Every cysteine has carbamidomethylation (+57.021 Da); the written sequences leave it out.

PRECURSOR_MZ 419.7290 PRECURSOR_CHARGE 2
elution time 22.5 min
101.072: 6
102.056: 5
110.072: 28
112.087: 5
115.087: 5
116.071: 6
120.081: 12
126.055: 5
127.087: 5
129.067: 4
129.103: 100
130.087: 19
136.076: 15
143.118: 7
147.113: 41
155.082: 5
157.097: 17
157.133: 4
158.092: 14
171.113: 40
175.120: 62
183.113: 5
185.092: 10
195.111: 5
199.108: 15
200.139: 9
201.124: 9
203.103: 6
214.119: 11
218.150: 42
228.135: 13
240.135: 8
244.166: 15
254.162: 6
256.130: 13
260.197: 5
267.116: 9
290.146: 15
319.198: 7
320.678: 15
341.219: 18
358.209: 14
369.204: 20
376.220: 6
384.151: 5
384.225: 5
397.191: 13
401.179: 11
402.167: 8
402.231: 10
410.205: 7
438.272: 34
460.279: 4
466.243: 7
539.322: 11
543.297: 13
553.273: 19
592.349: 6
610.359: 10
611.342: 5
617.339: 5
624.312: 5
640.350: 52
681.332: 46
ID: TPPPMAPK
Certainty: good
Next best: none in contention
Modifications: none; Molecular formula: C38H63N9O10S; Theoretical neutral mass: 837.4419 Da; Bond coverage: 5 of 7; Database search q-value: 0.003; Protein: Synaptopodin 2-like protein (SYNPO2L, Q9H987); Taxon: Homo sapiens; Precursor neutral mass: 837.443 Da
Labelled peaks: {"y1-H2O": 129.103, "y6": 640.350, "y1": 147.113, "a2": 171.113, "y7²⁺": 369.204, "y1-NH3": 130.087, "y2": 244.166, "y6²⁺": 320.678, "b2": 199.108, "int PPMA": 397.191, "y5": 543.297}

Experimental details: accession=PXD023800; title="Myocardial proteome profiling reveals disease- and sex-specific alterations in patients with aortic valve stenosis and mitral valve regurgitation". In terms of species, the sample is from Homo sapiens. Sample conditions: run type: pooled QC; method: Q Exactive HF-X, label-free data-dependent acquisition, unfractionated. Protease for the digest: trypsin. Spectra were acquired by HCD fragmentation.